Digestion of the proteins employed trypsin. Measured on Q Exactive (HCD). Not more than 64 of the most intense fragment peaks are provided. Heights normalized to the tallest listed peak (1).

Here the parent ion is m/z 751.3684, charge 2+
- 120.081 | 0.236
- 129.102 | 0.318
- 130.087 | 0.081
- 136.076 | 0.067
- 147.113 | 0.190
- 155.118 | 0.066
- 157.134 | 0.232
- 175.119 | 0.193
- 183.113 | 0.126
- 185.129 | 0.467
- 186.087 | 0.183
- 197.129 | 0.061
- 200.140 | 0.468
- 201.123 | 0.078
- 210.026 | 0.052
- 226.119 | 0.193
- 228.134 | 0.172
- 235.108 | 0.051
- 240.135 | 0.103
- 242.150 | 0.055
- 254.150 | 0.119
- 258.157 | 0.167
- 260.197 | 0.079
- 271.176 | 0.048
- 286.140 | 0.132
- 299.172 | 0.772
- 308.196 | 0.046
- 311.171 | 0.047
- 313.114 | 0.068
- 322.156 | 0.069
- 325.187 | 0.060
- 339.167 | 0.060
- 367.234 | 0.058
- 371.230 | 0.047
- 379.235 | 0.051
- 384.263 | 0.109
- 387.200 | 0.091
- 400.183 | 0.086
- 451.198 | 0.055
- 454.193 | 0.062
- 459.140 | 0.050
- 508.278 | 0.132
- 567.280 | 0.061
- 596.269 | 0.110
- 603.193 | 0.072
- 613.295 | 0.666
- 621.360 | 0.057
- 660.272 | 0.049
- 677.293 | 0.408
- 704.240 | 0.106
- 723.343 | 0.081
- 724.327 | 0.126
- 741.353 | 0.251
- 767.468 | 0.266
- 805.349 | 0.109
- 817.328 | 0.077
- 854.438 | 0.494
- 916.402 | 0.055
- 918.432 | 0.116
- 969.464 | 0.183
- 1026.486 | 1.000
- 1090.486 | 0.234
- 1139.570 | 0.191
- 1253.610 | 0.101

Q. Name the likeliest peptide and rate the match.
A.
  IANIGDIQPEEM[Oxidation]R | 0.99

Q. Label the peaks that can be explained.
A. y1 +R at 175.119, y2 +M[Oxidation] at 322.156, y3 +E at 451.198, y5 +PE at 677.293, y6 +Q at 805.349, y7 +I at 918.432, y9 +GD at 1090.486, b2 +IA at 185.129, b3 +N at 299.172, y2-CH4SO at 258.157, y3-CH4SO at 387.200, y5-CH4SO at 613.295, y5-NH3 at 660.272, y6-CH4SO at 741.353, y7-CH4SO at 854.438, y8-CH4SO at 969.464, y9-CH4SO at 1026.486, y10-CH4SO at 1139.570, y11-CH4SO at 1253.610, b6-NH3 at 567.280, a2 at 157.134, a3 at 271.176, int. IGD at 286.140, int. NIGD at 400.183

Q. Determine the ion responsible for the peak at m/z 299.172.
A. The signal at m/z 299.172 corresponds to b3, namely the first 3 residues (IAN), charge 1+.

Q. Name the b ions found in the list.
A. b2 and b3.

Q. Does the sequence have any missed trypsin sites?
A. No missed cleavages.